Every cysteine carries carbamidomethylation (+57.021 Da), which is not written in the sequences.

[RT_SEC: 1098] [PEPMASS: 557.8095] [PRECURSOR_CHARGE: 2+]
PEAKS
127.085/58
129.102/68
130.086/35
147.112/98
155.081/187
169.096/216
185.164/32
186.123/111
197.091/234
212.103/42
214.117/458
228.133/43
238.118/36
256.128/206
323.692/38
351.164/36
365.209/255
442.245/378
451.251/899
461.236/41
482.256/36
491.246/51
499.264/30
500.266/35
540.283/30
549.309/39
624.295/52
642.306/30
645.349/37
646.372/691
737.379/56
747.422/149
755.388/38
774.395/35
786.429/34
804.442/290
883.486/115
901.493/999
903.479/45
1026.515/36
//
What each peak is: y1 at 147.112, y6 at 646.372, y6(2+) at 323.692, y7 at 747.422, y8 at 804.442, y9 at 901.493, y9(2+) at 451.251, b2 at 214.117, y1-H2O at 129.102, y1-NH3 at 130.086, y7-H2O(2+) at 365.209, y8-H2O at 786.429, y9-H2O at 883.486, y9-H2O(2+) at 442.245, y10-H2O(2+) at 499.264, b2-NH3 at 197.091, b4-NH3 at 351.164, a2 at 186.123, internal PG-CO at 127.085, internal PG at 155.081, internal NP at 212.103, internal PGT-H2O at 238.118, internal PGT at 256.128, internal PSTTI at 500.266
Suggested sequence: VNPGTPSTTIK
Estimated probability: 0.99
PTMs: none | Mass error: +1.3 ppm | Intensity explained: 87% | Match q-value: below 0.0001 | Neutral mass: 1113.604 Da | Stretches of unproven order: V1-N2, P6-I10

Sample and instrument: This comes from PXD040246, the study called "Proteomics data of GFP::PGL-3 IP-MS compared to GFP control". The sample was prepared from Caenorhabditis elegans. Recorded for this sample: material: embryos; treatment: heat stress (26 °C); extract: GFP-Trap immunoprecipitation. The protease here was trypsin. Acquired on Orbitrap Exploris 480 with HCD.